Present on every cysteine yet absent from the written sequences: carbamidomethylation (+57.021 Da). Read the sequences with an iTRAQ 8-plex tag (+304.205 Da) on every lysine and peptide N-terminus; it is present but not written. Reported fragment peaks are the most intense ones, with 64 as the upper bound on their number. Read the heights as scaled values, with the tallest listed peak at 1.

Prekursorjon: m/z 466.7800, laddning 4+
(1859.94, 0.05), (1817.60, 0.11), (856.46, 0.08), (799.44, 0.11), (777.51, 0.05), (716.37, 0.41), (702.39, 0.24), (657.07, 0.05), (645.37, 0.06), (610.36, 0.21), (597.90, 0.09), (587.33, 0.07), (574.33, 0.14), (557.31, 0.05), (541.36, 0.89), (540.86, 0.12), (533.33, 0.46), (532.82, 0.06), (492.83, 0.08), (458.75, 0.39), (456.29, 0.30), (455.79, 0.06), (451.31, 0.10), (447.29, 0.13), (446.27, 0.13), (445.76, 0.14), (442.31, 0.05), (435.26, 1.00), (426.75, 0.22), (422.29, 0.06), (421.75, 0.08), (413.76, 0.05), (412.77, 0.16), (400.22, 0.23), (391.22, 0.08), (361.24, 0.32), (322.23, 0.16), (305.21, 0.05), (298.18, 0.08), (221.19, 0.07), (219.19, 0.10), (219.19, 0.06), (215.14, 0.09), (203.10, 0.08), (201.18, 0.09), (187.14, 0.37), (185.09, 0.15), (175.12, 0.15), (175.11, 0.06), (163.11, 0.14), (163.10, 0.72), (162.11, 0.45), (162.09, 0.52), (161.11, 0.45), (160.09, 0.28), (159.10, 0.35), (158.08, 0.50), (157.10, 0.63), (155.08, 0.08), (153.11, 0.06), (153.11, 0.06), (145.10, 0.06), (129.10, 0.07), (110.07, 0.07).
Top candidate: SKSPGPGAQSALR, 99%
Mods: only the fixed ones
Formula: C66[13C]14H138N24[15N]2O24
Calculated mass: 1863.0788 Da
Bonds covered: 9 of 12
Fragment ions:
(1859.94, 0.05) (unknown), (1817.60, 0.11) (unknown), (856.46, 0.08) (y9), (799.44, 0.11) (y8), (777.51, 0.05) (unknown), (716.37, 0.41) (unknown), (702.39, 0.24) (y7), (657.07, 0.05) (unknown), (645.37, 0.06) (y6), (610.36, 0.21) (b7²⁺), (597.90, 0.09) (unknown), (587.33, 0.07) (unknown), (574.33, 0.14) (y5), (557.31, 0.05) (y5-NH3), (541.36, 0.89) (unknown), (540.86, 0.12) (unknown), (533.33, 0.46) (b5²⁺), (532.82, 0.06) (unknown), (492.83, 0.08) (unknown), (458.75, 0.39) (unknown), (456.29, 0.30) (b3²⁺), (455.79, 0.06) (unknown), (451.31, 0.10) (unknown), (447.29, 0.13) (b3-H2O²⁺), (446.27, 0.13) (y4), (445.76, 0.14) (unknown), (442.31, 0.05) (unknown), (435.26, 1.00) (unknown), (426.75, 0.22) (unknown), (422.29, 0.06) (unknown), (421.75, 0.08) (unknown), (413.76, 0.05) (unknown), (412.77, 0.16) (b2²⁺), (400.22, 0.23) (y8²⁺), (391.22, 0.08) (y8-H2O²⁺), (361.24, 0.32) (unknown), (322.23, 0.16) (unknown), (305.21, 0.05) (cleaved tag), (298.18, 0.08) (unknown), (221.19, 0.07) (unknown), (219.19, 0.10) (unknown), (219.19, 0.06) (unknown), (215.14, 0.09) (unknown), (203.10, 0.08) (unknown), (201.18, 0.09) (unknown), (187.14, 0.37) (unknown), (185.09, 0.15) (unknown), (175.12, 0.15) (y1), (175.11, 0.06) (unknown), (163.11, 0.14) (unknown), (163.10, 0.72) (unknown), (162.11, 0.45) (unknown), (162.09, 0.52) (unknown), (161.11, 0.45) (unknown), (160.09, 0.28) (unknown), (159.10, 0.35) (unknown), (158.08, 0.50) (unknown), (157.10, 0.63) (unknown), (155.08, 0.08) (unknown), (153.11, 0.06) (unknown), (153.11, 0.06) (unknown), (145.10, 0.06) (unknown), (129.10, 0.07) (unknown), (110.07, 0.07) (unknown).

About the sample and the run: The specimen is from Phaeodactylum tricornutum. Conditions of this sample: material: cells; fraction: fraction 4. Instrument | LTQ Orbitrap Velos.